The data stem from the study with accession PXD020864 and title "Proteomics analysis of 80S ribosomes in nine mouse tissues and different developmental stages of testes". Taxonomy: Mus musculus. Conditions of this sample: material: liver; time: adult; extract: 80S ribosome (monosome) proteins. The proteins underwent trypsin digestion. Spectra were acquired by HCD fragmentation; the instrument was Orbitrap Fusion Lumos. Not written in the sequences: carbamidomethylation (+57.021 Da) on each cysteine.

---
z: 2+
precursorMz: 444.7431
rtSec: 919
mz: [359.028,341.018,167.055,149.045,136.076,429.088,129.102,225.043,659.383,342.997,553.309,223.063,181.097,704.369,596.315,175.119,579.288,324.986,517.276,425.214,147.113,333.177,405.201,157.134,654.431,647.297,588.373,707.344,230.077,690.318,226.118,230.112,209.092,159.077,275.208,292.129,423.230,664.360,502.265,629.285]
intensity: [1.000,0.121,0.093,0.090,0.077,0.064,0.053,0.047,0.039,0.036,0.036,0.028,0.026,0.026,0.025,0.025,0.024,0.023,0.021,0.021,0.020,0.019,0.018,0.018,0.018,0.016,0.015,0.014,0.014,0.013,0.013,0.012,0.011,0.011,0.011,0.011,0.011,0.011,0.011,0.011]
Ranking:
1. (carb)-DAAEAIKK, 35%
2. something unlisted, 65%
What each peak is:
129.102: y1-H2O+
147.113: y1+
588.373: y5+
230.077: b2+
275.208: y2+